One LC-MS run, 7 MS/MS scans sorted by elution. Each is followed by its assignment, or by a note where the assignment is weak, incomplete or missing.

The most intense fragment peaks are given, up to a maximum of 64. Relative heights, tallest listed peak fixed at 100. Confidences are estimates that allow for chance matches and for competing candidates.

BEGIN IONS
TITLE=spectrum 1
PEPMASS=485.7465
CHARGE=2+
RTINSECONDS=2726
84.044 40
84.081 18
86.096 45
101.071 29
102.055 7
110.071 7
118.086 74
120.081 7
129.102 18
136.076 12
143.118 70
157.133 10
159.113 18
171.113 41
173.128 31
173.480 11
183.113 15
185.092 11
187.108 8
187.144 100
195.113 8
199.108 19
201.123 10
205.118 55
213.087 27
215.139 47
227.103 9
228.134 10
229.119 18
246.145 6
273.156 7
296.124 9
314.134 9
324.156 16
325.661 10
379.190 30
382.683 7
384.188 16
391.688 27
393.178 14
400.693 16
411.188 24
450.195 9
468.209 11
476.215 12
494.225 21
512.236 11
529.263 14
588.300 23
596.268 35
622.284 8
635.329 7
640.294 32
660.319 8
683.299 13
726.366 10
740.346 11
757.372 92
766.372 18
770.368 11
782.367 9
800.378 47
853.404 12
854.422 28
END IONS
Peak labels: 118.086 y1 +V; 205.118 y2 +S; 588.300 y6; 800.378 y8 +PD; 171.113 b2 +AV; 766.372 b8; 853.404 b9 +S; 187.108 y2-H2O; 782.367 y8-H2O; 143.118 a2; 296.124 DPT-H2O internal; 314.134 DPT internal; 384.188 PTGQ internal; 411.188 PDPT internal; 468.209 PDPTG internal; 596.268 PDPTGQ internal; 84.044 Q-NH3 immonium; 101.071 Q immonium
Assignment: AVPDPTGQSV (fairly confident, 85%)
Probable co-eluting peptide: TLPPESTQV [z=2] - 215.139 b2; 246.145 y2; 660.319 y6; 726.366 b7; 757.372 y7; 854.422 b8

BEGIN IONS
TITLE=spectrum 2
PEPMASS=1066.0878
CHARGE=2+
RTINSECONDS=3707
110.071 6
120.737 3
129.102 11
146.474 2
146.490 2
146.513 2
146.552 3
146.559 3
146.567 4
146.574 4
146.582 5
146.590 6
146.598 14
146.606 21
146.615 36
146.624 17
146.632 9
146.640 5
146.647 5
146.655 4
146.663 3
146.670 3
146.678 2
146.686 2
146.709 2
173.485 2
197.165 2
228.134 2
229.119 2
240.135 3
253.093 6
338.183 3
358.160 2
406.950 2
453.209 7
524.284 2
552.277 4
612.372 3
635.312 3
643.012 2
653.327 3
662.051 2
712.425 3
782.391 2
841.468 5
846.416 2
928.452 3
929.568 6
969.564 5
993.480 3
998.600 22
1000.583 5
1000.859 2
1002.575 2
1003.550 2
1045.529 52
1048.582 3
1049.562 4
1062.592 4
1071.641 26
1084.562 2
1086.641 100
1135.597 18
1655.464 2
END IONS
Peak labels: no assignments
Assignment: no peptide assigned

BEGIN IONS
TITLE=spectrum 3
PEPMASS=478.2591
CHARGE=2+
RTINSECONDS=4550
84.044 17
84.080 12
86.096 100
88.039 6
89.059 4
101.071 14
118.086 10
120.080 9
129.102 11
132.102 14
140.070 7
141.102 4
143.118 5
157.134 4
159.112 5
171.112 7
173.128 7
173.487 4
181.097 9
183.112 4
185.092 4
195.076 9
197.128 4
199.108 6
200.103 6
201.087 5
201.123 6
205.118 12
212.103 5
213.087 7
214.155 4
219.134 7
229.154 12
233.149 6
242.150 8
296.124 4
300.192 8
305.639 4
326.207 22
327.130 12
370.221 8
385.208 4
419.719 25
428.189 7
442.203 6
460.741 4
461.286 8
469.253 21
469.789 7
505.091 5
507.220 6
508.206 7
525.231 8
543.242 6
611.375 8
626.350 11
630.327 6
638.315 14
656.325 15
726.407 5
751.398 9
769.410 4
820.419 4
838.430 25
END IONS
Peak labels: 132.102 y1 +L; 300.192 y3 +PA; 611.375 y6 +TPI; 726.407 y7 +D; 543.242 b5; 656.325 b6 +I; 212.103 b2-H2O; 213.087 b2-NH3; 327.130 b3-H2O; 525.231 b5-H2O; 638.315 b6-H2O; 469.253 prec-H2O^2+; 84.044 Q-NH3 immonium; 86.096 L/I immonium; 88.039 D immonium; 101.071 Q immonium
Assignment: TQDTPIPAL (fairly confident, 90%)

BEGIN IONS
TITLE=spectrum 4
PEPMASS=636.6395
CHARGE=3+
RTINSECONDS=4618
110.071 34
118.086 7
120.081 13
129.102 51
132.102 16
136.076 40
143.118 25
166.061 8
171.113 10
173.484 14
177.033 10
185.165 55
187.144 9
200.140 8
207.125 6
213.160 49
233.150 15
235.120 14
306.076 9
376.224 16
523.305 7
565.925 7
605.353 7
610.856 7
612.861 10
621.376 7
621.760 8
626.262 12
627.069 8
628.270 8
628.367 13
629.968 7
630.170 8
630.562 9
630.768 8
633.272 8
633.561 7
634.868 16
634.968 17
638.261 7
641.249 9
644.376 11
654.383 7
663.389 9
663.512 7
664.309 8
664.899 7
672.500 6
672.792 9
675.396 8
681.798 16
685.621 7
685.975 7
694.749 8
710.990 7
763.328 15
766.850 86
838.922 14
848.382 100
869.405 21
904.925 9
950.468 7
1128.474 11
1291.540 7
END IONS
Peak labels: no assignments
Assignment: no confident match

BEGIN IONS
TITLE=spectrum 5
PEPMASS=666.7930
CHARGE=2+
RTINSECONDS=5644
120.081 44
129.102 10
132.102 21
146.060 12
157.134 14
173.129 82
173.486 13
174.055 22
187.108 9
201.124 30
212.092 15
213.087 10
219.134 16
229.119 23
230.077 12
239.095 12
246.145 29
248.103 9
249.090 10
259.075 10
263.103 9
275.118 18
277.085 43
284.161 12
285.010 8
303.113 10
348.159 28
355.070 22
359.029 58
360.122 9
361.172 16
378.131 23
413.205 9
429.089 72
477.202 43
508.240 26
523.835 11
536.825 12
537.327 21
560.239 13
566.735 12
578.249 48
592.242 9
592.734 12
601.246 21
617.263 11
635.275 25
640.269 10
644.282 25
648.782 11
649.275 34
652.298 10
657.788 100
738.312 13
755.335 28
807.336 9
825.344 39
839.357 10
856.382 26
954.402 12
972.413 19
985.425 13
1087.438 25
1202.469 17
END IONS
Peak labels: no assignments
Assignment: no reliable match

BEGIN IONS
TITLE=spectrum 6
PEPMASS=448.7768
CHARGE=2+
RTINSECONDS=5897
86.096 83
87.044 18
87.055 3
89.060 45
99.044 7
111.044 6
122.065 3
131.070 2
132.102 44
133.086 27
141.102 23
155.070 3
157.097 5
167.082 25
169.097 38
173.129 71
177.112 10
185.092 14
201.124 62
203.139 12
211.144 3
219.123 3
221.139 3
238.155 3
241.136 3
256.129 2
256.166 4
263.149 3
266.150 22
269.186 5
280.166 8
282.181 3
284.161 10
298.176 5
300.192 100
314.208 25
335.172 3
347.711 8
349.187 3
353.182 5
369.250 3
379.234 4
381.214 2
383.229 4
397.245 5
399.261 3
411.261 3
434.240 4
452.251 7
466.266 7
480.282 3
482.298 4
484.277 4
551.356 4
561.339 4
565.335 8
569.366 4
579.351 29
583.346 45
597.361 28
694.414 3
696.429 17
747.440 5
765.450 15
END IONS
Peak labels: 132.102 y1 +L; 203.139 y2 +A; 397.245 y4 +PP; 696.429 y7 +VSI; 201.124 b2 +SL; 300.192 b3 +V; 597.361 b6 +SIP; 694.414 b7 +P; 765.450 b8 +A; 379.234 y4-H2O; 282.181 b3-H2O; 482.298 b5-H2O; 579.351 b6-H2O; 747.440 b8-H2O; 173.129 a2; 569.366 a6; 141.102 PA-CO internal; 169.097 PA internal; 211.144 IP internal; 266.150 PPA internal; 280.166 SIP-H2O internal; 298.176 SIP internal; 86.096 L/I immonium
Assignment: SLVSIPPAL (tentative, 45%); SVLPSLPAI (tentative, 40%)
The evidence is split between these peptides.

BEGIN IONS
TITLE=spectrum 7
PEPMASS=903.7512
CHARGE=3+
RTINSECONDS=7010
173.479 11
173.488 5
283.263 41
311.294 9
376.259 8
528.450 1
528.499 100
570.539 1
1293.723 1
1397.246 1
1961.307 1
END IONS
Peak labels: no assignments
Assignment: no reliable match

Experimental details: Species: Homo sapiens. Experimental condition: run type: fraction series; strain: SK-N-MC expressing HLA-A*02:01; material: cells; health: Ewing sarcoma; treatment: interferon gamma; dose: 100 IU/mL; time: 24 h; extract: HLA class I peptides (bb7.2 immunoprecipitation); fraction: 1. Note that the peptides were measured with no protease digestion. Peptides were fragmented with HCD and the spectra were recorded on Orbitrap Fusion.